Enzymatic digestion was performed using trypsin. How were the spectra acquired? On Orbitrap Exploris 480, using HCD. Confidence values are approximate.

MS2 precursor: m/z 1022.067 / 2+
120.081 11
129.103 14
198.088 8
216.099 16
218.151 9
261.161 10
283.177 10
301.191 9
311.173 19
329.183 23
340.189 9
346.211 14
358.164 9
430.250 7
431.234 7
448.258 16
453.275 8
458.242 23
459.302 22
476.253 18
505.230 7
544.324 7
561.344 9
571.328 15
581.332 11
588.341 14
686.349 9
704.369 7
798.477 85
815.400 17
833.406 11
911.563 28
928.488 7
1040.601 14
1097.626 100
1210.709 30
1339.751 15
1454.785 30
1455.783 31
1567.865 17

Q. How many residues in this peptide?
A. It contains 19 residues.

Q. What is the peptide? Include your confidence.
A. {"GGTLFLDEIGELPLELQAK": 0.99}

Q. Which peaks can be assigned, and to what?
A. 1097.626 = y10+; 798.477 = y7+; 1455.783 = b14+; 1454.785 = y13+; 1210.709 = y11+; 911.563 = y8+; 458.242 = b5-H2O+; 329.183 = b4+; 311.173 = b4-H2O+; 476.253 = b5+; 815.400 = b8-H2O+; 1567.865 = y14+; 216.099 = b3+; 448.258 = a5+; 571.328 = b6-H2O+; 1339.751 = y12+; 129.103 = y1-H2O+; 1040.601 = y9+; 588.341 = y5+; 346.211 = y3+; 833.406 = b8+; 581.332 = int(PLELQ); 120.081 = imm(F); 261.161 = int(LF); 301.191 = a4+; 340.189 = int(ELP); 686.349 = b7-H2O+; 218.151 = y2+; 358.164 = int(LDE); 453.275 = int(ELPL); 198.088 = b3-H2O+; 928.488 = b9-H2O+; 505.230 = int(FLDE); 704.369 = b7+

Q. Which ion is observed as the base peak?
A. The signal at m/z 1097.626 is annotated y10+: the last 10 residues (GELPLELQAK), charge 1+.

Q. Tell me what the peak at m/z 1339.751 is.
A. Peak at m/z 1339.751, assigned y12+: the last 12 residues (EIGELPLELQAK), charge 1+.